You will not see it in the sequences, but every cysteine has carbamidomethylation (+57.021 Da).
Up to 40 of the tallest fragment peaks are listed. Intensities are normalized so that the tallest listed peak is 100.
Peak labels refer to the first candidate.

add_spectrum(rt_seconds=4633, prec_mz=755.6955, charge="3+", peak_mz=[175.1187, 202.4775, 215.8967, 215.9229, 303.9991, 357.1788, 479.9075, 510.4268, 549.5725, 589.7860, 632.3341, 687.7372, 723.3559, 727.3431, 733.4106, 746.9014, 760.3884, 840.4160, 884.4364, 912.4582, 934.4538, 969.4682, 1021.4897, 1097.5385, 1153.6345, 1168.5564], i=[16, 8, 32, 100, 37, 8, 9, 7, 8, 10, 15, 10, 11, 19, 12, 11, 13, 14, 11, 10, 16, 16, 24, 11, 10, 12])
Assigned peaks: y1 175.12, y5 632.33, y6 760.39, y8 934.45, y9 1021.49, y10 1168.56, b6 727.34, b7 840.42, b8 969.47, b9 1097.54, y15-NH3^2 884.44
Candidates:
- EVHDFVLEQFSSSQSELQR (prob. 99%)
Formula: C98H149N27O35
Cleavages seen: 9 of 18
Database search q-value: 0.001
Precursor neutral mass: 2264.065 Da

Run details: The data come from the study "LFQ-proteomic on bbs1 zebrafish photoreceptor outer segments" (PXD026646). The sample under study is from Danio rerio. Sample details: material: photoreceptor outer segments (retina); genotype: bbs1 knockout; time: adult, 5 months; extract: sucrose gradient enriched outer segments. Digestion of the proteins employed trypsin. Fragment spectra were generated by HCD and measured on Q Exactive HF.